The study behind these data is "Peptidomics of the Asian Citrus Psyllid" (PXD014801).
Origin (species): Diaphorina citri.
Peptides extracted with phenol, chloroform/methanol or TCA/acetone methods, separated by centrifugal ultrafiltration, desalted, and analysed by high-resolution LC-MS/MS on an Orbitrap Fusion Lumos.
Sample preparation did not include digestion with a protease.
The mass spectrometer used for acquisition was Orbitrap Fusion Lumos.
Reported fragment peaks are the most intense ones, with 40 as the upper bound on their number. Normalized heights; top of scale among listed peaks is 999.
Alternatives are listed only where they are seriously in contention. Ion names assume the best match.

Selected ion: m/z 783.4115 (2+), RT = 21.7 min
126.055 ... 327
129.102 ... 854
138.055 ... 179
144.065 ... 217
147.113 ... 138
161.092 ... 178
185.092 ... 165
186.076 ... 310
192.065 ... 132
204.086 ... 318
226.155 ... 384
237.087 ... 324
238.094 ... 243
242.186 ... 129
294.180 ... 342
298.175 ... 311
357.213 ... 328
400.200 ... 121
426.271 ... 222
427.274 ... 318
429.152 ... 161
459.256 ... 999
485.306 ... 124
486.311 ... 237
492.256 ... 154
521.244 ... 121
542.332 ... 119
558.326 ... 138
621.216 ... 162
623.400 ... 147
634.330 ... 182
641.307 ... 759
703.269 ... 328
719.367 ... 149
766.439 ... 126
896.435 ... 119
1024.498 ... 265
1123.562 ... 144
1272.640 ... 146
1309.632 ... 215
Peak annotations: 129.102 -> y(1)-H2O | 147.113 -> y(1) | 294.180 -> y(2) | 542.332 -> b(5) | 719.367 -> y(14)^2+ | 896.435 -> y(8) | 1024.498 -> y(10) | 1123.562 -> y(11) | 1272.640 -> b(13) | 1309.632 -> y(13)
Interpretation: KKADVGAGSTEVEFK
Certainty: confident, 99%
Alternative assignments: nothing close
Modifications: none; Elemental formula: C68H112N18O24; Calculated monoisotopic mass: 1564.8097 Da; Precursor error: -0.8 ppm; Matched intensity: 24%; Cleavages seen: 7 of 14; Protein: 40S ribosomal protein S10-like (LOC103519819, Q0PXY1); Neutral mass: 1564.808 Da